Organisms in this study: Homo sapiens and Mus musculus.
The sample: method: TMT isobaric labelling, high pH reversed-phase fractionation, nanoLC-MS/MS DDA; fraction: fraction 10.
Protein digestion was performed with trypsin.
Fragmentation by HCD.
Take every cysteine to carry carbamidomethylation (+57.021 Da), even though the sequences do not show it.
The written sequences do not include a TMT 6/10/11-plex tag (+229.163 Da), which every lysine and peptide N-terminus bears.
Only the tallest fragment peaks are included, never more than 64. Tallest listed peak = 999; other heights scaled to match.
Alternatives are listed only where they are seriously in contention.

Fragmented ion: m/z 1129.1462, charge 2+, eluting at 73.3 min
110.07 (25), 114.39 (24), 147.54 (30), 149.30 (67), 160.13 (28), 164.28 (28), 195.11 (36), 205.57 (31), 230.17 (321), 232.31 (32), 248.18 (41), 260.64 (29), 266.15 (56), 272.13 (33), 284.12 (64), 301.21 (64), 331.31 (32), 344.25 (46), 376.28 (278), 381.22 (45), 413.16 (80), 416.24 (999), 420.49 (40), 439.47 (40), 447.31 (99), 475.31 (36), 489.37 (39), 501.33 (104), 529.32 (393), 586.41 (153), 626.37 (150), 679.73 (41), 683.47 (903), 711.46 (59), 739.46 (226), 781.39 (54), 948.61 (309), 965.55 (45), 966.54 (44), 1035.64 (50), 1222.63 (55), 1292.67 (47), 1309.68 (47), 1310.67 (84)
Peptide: ADIPLPEGEASPPAPPLK [99%]
Theoretical neutral mass: 2256.2771 Da; Bond coverage: 11 of 17; Order taken from the database: P6-E7, G8-A10, P12-A14, P16-L17
Labelled peaks:
416.24 b(2)
683.47 y(4)
529.32 b(3)
230.17 tag ion
948.61 y(7)
376.28 y(1)
739.46 b(5)
586.41 y(3)
626.37 b(4)
501.33 a(3)
284.12 internal PEG
301.21 b(1)
711.46 a(5)
266.15 internal PPA
1222.63 b(10)
1035.64 y(8)
1309.68 b(11)
965.55 b(7)
195.11 internal PP